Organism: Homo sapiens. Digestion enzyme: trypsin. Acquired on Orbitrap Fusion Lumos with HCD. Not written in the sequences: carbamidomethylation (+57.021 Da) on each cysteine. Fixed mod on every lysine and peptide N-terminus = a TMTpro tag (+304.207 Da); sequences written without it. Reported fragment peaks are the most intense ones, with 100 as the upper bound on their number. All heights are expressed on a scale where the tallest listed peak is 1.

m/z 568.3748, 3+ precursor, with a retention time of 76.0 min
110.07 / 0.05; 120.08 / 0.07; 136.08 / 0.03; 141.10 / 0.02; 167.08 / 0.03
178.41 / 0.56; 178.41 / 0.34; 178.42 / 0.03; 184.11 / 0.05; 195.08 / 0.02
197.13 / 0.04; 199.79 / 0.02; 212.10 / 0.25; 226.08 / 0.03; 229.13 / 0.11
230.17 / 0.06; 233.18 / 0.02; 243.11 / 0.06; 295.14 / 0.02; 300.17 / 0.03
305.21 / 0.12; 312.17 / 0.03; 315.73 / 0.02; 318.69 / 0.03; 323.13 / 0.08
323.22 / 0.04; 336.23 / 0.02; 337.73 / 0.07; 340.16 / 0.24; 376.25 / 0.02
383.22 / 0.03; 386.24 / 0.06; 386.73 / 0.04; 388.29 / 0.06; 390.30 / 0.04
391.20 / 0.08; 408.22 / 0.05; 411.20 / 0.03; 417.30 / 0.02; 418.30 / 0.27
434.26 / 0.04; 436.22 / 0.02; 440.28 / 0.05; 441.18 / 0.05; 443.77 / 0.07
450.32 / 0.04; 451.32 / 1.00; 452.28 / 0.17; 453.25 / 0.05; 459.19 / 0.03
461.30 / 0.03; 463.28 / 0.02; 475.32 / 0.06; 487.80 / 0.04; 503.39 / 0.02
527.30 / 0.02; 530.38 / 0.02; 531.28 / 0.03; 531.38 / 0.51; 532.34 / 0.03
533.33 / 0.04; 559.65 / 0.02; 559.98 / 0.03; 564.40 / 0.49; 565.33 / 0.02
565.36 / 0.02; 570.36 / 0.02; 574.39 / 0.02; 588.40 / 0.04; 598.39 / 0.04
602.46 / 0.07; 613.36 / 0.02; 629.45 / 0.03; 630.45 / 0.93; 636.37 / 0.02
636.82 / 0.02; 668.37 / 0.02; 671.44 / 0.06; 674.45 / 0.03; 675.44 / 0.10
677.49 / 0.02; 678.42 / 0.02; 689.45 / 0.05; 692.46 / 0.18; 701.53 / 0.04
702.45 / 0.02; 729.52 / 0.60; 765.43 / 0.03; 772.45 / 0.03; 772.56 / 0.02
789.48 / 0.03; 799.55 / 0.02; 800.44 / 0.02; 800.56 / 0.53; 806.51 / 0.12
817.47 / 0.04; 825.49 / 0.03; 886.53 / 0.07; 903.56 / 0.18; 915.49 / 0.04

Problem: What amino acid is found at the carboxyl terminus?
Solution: Residue: lysine (K).

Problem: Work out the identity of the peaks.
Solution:
* 451.32 = y(1)
* 564.40 = y(2)
* 692.46 = y(3)
* 806.51 = y(4)
* 903.56 = y(5)
* 452.28 = y(5)^2+
* 487.80 = y(6)^2+
* 418.30 = b(1)
* 531.38 = b(2)
* 630.45 = b(3)
* 729.52 = b(4)
* 800.56 = b(5)
* 674.45 = y(3)-18
* 675.44 = y(3)-17
* 789.48 = y(4)-17
* 886.53 = y(5)-17
* 443.77 = y(5)-17^2+
* 390.30 = a(1)
* 503.39 = a(2)
* 602.46 = a(3)
* 701.53 = a(4)
* 772.56 = a(5)
* 184.11 = internal PN-28
* 212.10 = internal PN
* 243.11 = internal NQ
* 340.16 = internal PNQ
* 411.20 = internal APNQ
* 453.25 = internal PNQL
* 305.21 = intact tag

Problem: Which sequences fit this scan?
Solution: {"LLVVAPNQLK": "99%"}

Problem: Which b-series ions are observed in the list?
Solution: b1, b2, b3, b4 and b5.

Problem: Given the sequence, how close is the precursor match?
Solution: That is an error of +1.4 ppm, since the calculated m/z is 568.3740.

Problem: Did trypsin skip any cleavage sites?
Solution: None.